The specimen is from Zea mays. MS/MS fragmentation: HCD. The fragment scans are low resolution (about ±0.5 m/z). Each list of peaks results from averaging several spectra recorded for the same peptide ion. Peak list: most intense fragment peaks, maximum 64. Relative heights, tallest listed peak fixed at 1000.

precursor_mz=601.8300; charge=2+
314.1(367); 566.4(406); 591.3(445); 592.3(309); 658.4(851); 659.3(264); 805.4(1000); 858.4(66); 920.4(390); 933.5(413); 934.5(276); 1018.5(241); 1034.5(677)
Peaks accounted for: y6 = 658.4; y7 +F = 805.4; y8 +Q = 933.5; y9 +T = 1034.5; y10++ +P = 566.4; y6 M+1 = 659.3; y8 M+1 = 934.5
Candidate: APTQFGEIIAR
Posterior probability: 99%
Calculated mass: 1201.6455 Da
Share of listed intensity explained: 68%
Cleavages seen: 5 of 10
Residues whose order the peaks leave open: G6-R11